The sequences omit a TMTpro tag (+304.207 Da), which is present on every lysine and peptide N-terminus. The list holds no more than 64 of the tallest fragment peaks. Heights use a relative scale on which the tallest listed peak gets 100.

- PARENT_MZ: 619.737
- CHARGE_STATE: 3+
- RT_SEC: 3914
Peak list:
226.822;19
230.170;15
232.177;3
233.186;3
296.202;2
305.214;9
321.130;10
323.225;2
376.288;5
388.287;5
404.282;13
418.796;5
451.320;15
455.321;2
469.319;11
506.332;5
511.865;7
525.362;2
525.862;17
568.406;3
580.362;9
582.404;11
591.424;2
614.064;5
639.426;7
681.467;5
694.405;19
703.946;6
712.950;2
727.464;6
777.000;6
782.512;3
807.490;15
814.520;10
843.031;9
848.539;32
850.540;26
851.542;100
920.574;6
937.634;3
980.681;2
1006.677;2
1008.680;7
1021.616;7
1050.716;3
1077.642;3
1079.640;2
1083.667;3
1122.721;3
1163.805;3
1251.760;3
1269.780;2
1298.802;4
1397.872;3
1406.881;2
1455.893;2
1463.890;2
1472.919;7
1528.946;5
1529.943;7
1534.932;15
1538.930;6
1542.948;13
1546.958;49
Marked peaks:
y1+ +K: 451.320
y2+ +E: 580.362
y3+ +N: 694.405
y4+ +L: 807.490
y5+ +L: 920.574
y6+ +T: 1021.616
y7++ +K: 727.464
b1+ +V: 404.282
b2++ +K: 418.796
b3+ +T: 937.634
b3++: 469.319
b4+ +L: 1050.716
b4++: 525.862
b5+ +L: 1163.805
b5++: 582.404
b6++ +N: 639.426
b7+ +E: 1406.881
b7++: 703.946
a1+: 376.288
prec-NH3+++: 614.064
intact tag: 305.214
Top candidate: VKTLLNEK
ID confidence: confident
Chemical formula: C66[13C]21H152N14[15N]6O22
Theoretical neutral mass: 1856.1917 Da
Share of listed intensity explained: 30%
Cleavages seen: 7 of 7
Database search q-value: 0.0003
Measured neutral mass: 1856.189 Da
Order not shown by the fragments: none

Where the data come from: enzyme=trypsin. Note that the instrument was Orbitrap Fusion Lumos.